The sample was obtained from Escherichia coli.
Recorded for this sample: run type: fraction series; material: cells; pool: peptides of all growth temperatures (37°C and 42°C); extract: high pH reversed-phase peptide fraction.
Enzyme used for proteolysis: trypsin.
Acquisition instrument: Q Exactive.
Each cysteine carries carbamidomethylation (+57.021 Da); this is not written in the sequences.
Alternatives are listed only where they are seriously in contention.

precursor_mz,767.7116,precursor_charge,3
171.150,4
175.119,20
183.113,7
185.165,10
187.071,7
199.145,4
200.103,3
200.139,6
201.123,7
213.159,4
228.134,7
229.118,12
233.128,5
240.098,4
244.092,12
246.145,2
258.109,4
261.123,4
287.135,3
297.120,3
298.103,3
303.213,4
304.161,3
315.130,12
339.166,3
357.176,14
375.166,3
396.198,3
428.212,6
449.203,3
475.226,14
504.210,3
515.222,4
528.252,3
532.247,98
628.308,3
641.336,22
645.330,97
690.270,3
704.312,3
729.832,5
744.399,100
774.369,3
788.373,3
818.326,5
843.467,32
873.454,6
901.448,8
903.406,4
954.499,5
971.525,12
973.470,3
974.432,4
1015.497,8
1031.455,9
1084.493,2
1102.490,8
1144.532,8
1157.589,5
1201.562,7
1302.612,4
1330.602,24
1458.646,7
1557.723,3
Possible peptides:
- LDQAGRPYNEGEQVVIGGNER, probability 0.99
Error: -0.7 ppm; Explained intensity: 90%; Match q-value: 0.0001; Neutral mass: 2300.113 Da
Fragment annotation:
171.150,4 "VV-28 internal"
175.119,20 "y1"
183.113,7 "unknown"
185.165,10 "VI-28 internal"
187.071,7 "EG internal"
199.145,4 "VV internal"
200.103,3 "QA internal"
200.139,6 "QV-28 internal"
201.123,7 "a2"
213.159,4 "VI internal"
228.134,7 "QV internal"
229.118,12 "b2"
233.128,5 "PY-28 internal"
240.098,4 "EQ-18 internal"
244.092,12 "DQ internal"
246.145,2 "unknown"
258.109,4 "EQ internal"
261.123,4 "PY internal"
287.135,3 "y2-17"
297.120,3 "unknown"
298.103,3 "unknown"
303.213,4 "unknown"
304.161,3 "y2"
315.130,12 "DQA internal"
339.166,3 "b3-18"
357.176,14 "b3"
375.166,3 "PYN internal"
396.198,3 "unknown"
428.212,6 "b4"
449.203,3 "unknown"
475.226,14 "y4"
504.210,3 "PYNE internal"
515.222,4 "y5-17"
528.252,3 "unknown"
532.247,98 "y5"
628.308,3 "y6-17"
641.336,22 "b6"
645.330,97 "y6"
690.270,3 "PYNEGE internal"
704.312,3 "unknown"
729.832,5 "b13(2+)"
744.399,100 "y7"
774.369,3 "unknown"
788.373,3 "unknown"
818.326,5 "unknown"
843.467,32 "y8"
873.454,6 "a8"
901.448,8 "b8"
903.406,4 "unknown"
954.499,5 "y9-17"
971.525,12 "y9"
973.470,3 "unknown"
974.432,4 "unknown"
1015.497,8 "b9"
1031.455,9 "unknown"
1084.493,2 "unknown"
1102.490,8 "unknown"
1144.532,8 "b10"
1157.589,5 "y11"
1201.562,7 "b11"
1302.612,4 "a12"
1330.602,24 "b12"
1458.646,7 "b13"
1557.723,3 "b14"